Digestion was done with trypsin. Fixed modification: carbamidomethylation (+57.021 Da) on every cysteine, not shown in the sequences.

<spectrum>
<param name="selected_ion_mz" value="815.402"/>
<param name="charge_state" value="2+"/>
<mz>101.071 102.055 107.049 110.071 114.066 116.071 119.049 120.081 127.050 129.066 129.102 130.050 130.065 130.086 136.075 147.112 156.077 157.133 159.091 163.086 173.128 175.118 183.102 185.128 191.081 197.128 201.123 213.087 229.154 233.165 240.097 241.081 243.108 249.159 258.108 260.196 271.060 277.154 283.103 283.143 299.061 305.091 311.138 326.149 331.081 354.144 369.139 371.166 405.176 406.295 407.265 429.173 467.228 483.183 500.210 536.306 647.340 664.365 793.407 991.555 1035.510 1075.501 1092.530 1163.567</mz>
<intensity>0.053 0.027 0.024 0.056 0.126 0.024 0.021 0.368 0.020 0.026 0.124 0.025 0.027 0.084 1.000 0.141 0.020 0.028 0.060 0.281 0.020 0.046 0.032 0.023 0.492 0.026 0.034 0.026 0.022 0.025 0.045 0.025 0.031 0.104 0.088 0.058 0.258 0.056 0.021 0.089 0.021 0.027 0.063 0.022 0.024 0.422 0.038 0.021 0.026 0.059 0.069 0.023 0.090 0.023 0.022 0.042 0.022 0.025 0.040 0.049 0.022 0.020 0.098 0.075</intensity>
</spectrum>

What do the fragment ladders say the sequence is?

The neutral mass is 1628.789 Da for the 2+ precursor at m/z 815.402.

y ladder from the C-terminus, baseline water + proton = 19.018:
y1 147.112: +128.094 = K
y2 260.196: +113.084 = L/I
y3 407.265: +147.069 = F
y4 536.306: +129.041 = E
y5 664.365: +128.059 = Q
y6 793.407: +129.042 = E
y8 1035.510: +242.103 = a gap consistent with N + Q
y9 1092.530: +57.020 = G
y10 1163.567: +71.037 = A
Intact peptide (MH+) less the final y ion: 466.23 = a stretch that the mass alone does not identify

b-ion ladder, read starting at the N-terminus, from a single proton (1.007):
b1 191.081: +190.074 = F with the terminal +43.01
b2 354.144: +163.063 = Y
b3 467.228: +113.084 = L/I

What the steps support is (carb)-FYLAG[242.103]EQEFLK; they leave the rest open. L is written for L/I.

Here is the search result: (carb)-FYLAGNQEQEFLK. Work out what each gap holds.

242.103: NQ, 242.102 by calculation
Whole peptide: calculated 1628.783 Da, measured 1628.789.

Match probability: 90%
Marked peaks:
y1 147.11
y2 260.20
y3 407.27
y4 536.31
y5 664.37
y6 793.41
y8 1035.51
y9 1092.53
y10 1163.57
b1 191.08
b2 354.14
b3 467.23
y1-H2O 129.10
y1-NH3 130.09
y5-NH3 647.34
y9-NH3 1075.50
a1 163.09
a2 326.15
int(AG) 129.07
int(LA-CO) 157.13
int(LA) 185.13
int(QE-H2O) 240.10
int(NQ) 243.11
int(YL-CO) 249.16
int(QE) 258.11
int(YL) 277.15
int(AGNQ) 371.17
int(QEF) 405.18
int(GNQE) 429.17
int(NQEQ) 500.21
immonium Q 101.07
immonium E 102.06
immonium F 120.08
immonium Y 136.08